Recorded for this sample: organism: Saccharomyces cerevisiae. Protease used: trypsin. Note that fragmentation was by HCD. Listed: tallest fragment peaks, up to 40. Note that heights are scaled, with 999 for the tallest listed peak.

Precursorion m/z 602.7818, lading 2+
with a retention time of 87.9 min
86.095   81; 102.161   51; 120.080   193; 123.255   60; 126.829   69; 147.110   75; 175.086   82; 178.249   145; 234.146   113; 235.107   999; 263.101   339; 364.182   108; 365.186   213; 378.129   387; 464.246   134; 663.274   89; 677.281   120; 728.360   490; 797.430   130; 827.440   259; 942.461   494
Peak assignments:
  120.080 immonium F
  147.110 y1
  234.146 y2
  235.107 a2
  263.101 b2
  365.186 y3
  378.129 b3
  464.246 y4
  728.360 y6
  827.440 y7
  942.461 y8
Proposed peptide: DFDVTYVMSK (confident)
Molecular formula: C54H81N11O18S
Calculated monoisotopic mass: 1203.5482 Da
Intensity explained: 80%
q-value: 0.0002
Observed mass: 1203.549 Da
Residues whose order the peaks leave open: D1-F2, T5-Y6